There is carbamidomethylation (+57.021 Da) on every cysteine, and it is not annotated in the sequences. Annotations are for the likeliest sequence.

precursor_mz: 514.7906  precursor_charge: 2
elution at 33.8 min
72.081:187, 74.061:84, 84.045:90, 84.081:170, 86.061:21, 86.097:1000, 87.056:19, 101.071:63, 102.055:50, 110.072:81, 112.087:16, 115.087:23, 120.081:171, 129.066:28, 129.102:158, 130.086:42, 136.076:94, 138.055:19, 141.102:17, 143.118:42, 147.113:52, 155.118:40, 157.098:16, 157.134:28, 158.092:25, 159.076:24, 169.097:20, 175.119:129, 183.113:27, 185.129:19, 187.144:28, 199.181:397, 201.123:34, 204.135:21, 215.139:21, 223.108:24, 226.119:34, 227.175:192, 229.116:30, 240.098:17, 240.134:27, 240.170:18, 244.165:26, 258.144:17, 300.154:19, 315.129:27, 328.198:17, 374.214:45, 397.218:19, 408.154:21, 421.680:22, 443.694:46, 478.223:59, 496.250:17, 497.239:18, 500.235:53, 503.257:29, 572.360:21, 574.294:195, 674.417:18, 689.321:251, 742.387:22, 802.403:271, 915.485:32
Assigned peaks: Imm-E-H2O = 84.045 | Imm-L/I = 86.097 | Imm-Q = 101.071 | Imm-E = 102.055 | Imm-R-NH3 = 112.087 | y1-NH3 = 158.092 | y1 = 175.119 | a2 = 199.181 | internal ID-CO = 201.123 | b2 = 227.175 | internal ID = 229.116 | internal IDA = 300.154 | y3 = 374.214 | y4 = 503.257 | y5 = 574.294 | y6 = 689.321 | y7 = 802.403 | y8 = 915.485
First choice: LLIDAEQAR, confident, 99%
PTMs: none
Elemental formula: C44H77N13O15
Monoisotopic mass: 1027.5662 Da
Precursor error: +0.4 ppm
Explained intensity: 59%
Protein match: Proline dehydrogenase (PTTT1_LOCUS7017, A0A8J9RZQ4)
Residues: 291-299
Species: Phaeodactylum tricornutum
Precursor neutral mass: 1027.567 Da
Order not shown by the fragments: Q7-A8

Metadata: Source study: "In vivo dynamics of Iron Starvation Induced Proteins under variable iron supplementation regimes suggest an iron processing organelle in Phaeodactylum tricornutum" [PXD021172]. Organism of origin: Phaeodactylum tricornutum. enzyme=trypsin. Spectrometer: Q Exactive Plus.